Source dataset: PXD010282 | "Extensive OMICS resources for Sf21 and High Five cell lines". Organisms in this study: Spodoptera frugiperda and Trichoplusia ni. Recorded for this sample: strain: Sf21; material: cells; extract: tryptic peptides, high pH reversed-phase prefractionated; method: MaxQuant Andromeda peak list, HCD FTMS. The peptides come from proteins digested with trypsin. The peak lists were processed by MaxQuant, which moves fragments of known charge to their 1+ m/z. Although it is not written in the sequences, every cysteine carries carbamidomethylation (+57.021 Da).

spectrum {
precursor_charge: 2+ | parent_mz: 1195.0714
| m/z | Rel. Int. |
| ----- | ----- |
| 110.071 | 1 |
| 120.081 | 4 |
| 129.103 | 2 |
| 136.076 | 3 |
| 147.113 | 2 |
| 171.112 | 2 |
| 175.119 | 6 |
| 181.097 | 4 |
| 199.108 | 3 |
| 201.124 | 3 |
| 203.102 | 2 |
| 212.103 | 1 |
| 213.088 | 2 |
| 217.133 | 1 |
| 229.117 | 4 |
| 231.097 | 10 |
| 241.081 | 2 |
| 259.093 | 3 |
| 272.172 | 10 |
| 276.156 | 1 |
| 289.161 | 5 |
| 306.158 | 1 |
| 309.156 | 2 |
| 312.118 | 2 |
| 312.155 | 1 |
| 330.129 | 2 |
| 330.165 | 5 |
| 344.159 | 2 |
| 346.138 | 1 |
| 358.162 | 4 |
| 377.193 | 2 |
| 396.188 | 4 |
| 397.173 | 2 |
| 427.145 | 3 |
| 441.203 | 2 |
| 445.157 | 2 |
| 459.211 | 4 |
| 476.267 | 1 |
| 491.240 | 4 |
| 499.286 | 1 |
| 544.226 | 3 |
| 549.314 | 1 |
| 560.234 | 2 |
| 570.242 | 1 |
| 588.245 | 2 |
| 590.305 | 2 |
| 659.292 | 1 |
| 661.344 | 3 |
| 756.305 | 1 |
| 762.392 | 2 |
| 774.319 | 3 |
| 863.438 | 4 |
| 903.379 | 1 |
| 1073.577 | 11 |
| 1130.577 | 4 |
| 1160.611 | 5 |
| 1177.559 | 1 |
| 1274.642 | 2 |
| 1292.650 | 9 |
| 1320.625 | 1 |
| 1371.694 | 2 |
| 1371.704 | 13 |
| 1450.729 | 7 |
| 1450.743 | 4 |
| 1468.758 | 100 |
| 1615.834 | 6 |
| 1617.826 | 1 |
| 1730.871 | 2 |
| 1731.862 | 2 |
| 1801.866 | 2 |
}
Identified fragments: 175.119 (y1) | 306.158 (y2) | 377.193 (y3) | 491.240 (y4) | 590.305 (y5) | 661.344 (y6) | 762.392 (y7) | 863.438 (y8) | 1073.577 (y10) | 1160.611 (y11) | 1274.642 (y12) | 1371.704 (y13) | 1468.758 (y14) | 1615.834 (y15) | 1730.871 (y16) | 1801.866 (y17) | 231.097 (b2) | 330.165 (b3) | 459.211 (b4) | 588.245 (b5) | 659.292 (b6) | 774.319 (b7) | 1450.743 (y14-H2O) | 213.088 (b2-H2O) | 312.155 (b3-H2O) | 441.203 (b4-H2O) | 570.242 (b5-H2O) | 756.305 (b7-H2O) | 903.379 (b8-H2O) | 203.102 (a2) | 171.112 (AV internal) | 201.124 (EV-CO internal) | 212.103 (PN internal) | 229.117 (EV internal) | 241.081 (EE-H2O internal) | 259.093 (EE internal) | 309.156 (PPN internal) | 312.118 (EEA-H2O internal) | 330.129 (EEA internal) | 358.162 (EVE internal) | 396.188 (PPNS internal) | 445.157 (EEAD internal) | 120.081 (immonium F) | 1731.862 (y16 isotope)
Putative peptide: TEVEEADFPPNSPLTTAVNAMR
Probability: 99%
Intensity explained: 76%
Bonds covered: 19 of 21
Measured neutral mass: 2388.128 Da